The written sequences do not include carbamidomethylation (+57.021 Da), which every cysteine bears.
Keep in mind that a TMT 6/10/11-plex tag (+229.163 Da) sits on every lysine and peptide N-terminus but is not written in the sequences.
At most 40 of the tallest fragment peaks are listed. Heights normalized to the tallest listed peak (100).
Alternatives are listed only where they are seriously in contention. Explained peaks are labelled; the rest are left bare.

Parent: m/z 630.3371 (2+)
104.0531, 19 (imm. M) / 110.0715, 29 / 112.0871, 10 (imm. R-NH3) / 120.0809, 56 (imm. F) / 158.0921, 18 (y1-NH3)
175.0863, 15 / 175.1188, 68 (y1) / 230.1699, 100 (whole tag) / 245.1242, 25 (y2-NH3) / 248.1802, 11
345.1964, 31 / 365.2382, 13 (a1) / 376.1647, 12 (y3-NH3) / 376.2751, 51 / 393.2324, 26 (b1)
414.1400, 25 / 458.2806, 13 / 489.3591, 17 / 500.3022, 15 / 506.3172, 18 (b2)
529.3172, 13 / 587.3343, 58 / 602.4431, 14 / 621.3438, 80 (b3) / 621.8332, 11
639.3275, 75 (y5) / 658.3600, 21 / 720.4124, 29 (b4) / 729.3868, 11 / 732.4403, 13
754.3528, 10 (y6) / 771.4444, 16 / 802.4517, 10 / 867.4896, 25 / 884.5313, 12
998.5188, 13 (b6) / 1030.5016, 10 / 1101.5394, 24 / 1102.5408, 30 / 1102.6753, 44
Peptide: YLDVFMSR
Match confidence: very strong, 99%
Mods: only the fixed ones; Bond coverage: 6 of 7; Protein: CTP synthase (pyrG, A0A6P1ZC07); Protein positions: 79-86; Organism: Oceanidesulfovibrio marinus; Order taken from the database: F5-M6

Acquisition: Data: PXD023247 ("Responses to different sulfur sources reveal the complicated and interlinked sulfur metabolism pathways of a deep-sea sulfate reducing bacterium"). The biological material was derived from Oceanidesulfovibrio marinus. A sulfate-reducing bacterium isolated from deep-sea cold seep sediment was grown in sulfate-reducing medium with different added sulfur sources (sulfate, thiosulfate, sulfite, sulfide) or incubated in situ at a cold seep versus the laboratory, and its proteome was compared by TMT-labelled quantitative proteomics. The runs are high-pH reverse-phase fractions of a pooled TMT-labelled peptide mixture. Protease for the digest: trypsin. Fragmentation by HCD; spectra measured on Q Exactive Plus.